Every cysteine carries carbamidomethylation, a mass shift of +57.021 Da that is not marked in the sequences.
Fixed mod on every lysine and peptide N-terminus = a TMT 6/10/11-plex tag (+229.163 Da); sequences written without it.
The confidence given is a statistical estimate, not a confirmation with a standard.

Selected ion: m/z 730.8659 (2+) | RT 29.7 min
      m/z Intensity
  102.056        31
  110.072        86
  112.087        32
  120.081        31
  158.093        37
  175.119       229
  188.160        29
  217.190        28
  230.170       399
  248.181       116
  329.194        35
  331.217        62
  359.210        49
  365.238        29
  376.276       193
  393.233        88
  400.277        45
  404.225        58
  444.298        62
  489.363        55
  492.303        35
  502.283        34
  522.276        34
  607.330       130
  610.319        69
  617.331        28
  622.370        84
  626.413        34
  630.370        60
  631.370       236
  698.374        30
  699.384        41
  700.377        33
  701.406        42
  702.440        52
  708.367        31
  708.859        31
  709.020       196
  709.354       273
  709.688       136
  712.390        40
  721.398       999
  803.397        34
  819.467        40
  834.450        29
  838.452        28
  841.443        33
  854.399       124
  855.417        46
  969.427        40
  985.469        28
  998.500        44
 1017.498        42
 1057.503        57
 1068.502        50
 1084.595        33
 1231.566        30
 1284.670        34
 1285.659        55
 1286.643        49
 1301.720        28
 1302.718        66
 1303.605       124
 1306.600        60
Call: YVDFSSETQR, 99%
Mods: only the fixed ones; Elemental formula: C61[13C]4H98N15[15N]O22; Calculated mass: 1459.7146 Da; Error: +1.8 ppm; Explained intensity: 25%; Backbone bonds with an ion: 5 of 9; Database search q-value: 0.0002; Precursor neutral mass: 1459.717 Da; Residues whose order the peaks leave open: F4-E7, T8-Q9
Interpreted peaks: 102.056 immonium E, 112.087 immonium R-NH3, 120.081 immonium F, 158.093 y1-NH3, 175.119 y1, 230.170 cleaved tag, 365.238 a1, 393.233 b1, 404.225 y3, 492.303 b2, 607.330 b3, 854.399 y7, 969.427 y8, 1057.503 b7, 1068.502 y9

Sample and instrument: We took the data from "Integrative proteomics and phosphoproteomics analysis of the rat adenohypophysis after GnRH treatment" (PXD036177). The sample is from Rattus norvegicus. Sample details: material: adenohypophysis; multiplexed conditions: negative control and GnRH (gonadorelin) treated. The enzyme used for digestion was trypsin. MS2 spectra: HCD, acquired on Q Exactive HF.